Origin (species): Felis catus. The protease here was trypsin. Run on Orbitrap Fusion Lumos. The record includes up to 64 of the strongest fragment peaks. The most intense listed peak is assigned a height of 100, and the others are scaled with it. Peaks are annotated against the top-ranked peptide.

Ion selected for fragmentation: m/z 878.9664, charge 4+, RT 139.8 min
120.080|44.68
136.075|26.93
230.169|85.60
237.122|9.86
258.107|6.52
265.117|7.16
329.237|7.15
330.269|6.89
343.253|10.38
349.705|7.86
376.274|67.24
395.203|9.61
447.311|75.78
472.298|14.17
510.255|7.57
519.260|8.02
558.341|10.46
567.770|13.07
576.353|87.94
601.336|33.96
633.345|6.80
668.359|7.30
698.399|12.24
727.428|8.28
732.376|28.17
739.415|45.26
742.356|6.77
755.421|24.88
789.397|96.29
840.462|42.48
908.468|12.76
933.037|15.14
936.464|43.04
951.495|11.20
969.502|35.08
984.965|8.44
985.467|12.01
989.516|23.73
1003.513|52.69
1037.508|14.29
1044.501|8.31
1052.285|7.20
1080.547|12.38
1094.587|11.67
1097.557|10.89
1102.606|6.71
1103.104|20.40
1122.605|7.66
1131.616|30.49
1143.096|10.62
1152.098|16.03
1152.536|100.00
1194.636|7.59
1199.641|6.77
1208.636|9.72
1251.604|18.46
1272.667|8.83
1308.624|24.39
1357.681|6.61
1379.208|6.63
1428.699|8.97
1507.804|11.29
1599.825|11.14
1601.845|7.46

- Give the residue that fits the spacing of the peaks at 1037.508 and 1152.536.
  Gap of 115.028 observed, consistent with residue mass 115.027 for aspartate (D).

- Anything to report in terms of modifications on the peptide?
  The answer is yes: a TMT 6/10/11-plex tag on the N-terminus, a TMT 6/10/11-plex tag on K14 and a TMT 6/10/11-plex tag on K25.

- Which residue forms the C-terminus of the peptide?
  It is lysine (K).

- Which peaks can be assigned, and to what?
    376.274 y1
  447.311 y2
  576.353 y3
  739.415 y4
  840.462 y5
  969.502 y6
  1097.557 y7
  1507.804 y11
  933.037 y12^2
  1103.104 y15^2
  1131.616 y16^2
  343.253 b1
  472.298 b2
  601.336 b3
  732.376 b4
  789.397 b5
  936.464 b6
  1037.508 b7
  1152.536 b8
  1251.604 b9
  1308.624 b10
  1003.513 b14^2
  1152.098 b17^2
  1208.636 b18^2
  1272.667 b19^2
  558.341 y3-18
  951.495 y6-18
  1094.587 y15-17^2
  1122.605 y16-18^2
  1143.096 b17-18^2
  1199.641 b18-18^2
  1379.208 b21-17^2
  908.468 a6
  237.122 int(TY-28)
  258.107 int(QE)
  265.117 int(TY)
  668.359 int(PLSLQE)
  698.399 int(PENK(+229.16))
  120.080 imm(F)
  136.075 imm(Y)
  230.169 intact tag

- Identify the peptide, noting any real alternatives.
  (+229.16)-LEEMGFTDVGPENK(+229.16)PLSLQETYEAK(+229.16)
Match confidence: 99%

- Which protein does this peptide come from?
  Septin-type G domain-containing protein (SEPTIN10, A0ABI7VX35), residues 327 to 351.

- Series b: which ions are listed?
  b1, b2, b3, b4, b5, b6, b7, b8, b9, b10, b14, b17, b18 and b19.

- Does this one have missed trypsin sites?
  No site was missed.

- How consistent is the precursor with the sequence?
  The m/z calculates to 878.9664, so the error is 0.0 ppm.